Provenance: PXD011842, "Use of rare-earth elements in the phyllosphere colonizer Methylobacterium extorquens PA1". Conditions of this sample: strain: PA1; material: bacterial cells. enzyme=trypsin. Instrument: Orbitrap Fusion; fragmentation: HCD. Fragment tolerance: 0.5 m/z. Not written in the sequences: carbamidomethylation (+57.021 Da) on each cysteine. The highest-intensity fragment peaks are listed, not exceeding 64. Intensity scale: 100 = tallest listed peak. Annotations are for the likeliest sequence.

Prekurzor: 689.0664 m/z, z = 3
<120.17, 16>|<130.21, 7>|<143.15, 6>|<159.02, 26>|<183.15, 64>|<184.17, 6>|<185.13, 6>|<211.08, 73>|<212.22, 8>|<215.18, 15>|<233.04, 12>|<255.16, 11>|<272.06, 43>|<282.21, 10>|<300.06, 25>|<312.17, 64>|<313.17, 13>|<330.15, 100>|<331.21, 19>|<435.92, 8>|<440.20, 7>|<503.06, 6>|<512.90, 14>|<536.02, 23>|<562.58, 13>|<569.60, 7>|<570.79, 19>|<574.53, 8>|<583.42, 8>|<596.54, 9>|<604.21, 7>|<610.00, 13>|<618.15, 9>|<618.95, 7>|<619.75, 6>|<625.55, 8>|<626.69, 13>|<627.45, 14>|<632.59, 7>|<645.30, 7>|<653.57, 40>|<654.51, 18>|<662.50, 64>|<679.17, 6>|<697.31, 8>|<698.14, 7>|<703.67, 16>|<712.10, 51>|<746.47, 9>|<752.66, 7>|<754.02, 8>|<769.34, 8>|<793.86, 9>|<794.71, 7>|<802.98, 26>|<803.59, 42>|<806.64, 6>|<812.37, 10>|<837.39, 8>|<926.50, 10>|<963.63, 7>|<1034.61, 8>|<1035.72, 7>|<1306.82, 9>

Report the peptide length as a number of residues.
Residue count: 20.

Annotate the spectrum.
| m/z | ion |
|---|---|
| 120.17 | y1 |
| 233.04 | y2 |
| 330.15 | y3 |
| 300.06 | b2 |
| 926.50 | b8 |
| 583.42 | b11²⁺ |
| 626.69 | b12²⁺ |
| 662.50 | b13²⁺ |
| 712.10 | b14²⁺ |
| 812.37 | b16²⁺ |
| 215.18 | y2-H2O |
| 312.17 | y3-H2O |
| 282.21 | b2-H2O |
| 440.20 | b4-H2O |
| 653.57 | b13-H2O²⁺ |
| 802.98 | b16-H2O²⁺ |
| 272.06 | a2 |
| 618.15 | b12-H2O²⁺ or b12-NH3²⁺ |
| 159.02 | Imm-W |

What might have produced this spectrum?
WLGTLAQRPAASAVLSLPLT
Certainty: 99%

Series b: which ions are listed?
b2, b8, b11, b12, b13, b14 and b16.

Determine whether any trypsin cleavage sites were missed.
Missed cleavages: none.